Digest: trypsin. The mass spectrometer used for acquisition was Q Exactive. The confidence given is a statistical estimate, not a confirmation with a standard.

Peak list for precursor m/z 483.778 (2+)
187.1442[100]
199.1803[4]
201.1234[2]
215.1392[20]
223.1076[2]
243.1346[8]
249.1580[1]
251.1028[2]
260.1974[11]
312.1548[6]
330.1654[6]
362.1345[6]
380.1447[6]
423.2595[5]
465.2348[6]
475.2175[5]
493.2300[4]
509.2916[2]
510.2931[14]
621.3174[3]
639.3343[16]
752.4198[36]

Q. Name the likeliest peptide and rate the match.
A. TLIESYLK
Conf.: 99%

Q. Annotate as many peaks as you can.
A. 260.1974 -> y_2 | 423.2595 -> y_3 | 510.2931 -> y_4 | 639.3343 -> y_5 | 752.4198 -> y_6 | 215.1392 -> b_2 | 187.1442 -> a_2 | 223.1076 -> int. SY-CO | 243.1346 -> int. IE | 251.1028 -> int. SY | 312.1548 -> int. IES-H2O | 330.1654 -> int. IES | 362.1345 -> int. ESY-H2O | 380.1447 -> int. ESY | 493.2300 -> int. IESY

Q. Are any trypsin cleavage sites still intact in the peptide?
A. It has none.

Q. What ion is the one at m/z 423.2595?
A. m/z 423.2595: y_3, the last 3 residues (YLK), charge 1+.

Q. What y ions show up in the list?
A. y2, y3, y4, y5 and y6.

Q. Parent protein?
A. Thioredoxin domain-containing protein (THAPSDRAFT_37338, B8CCS4, Thalassiosira pseudonana), residues 137 to 144.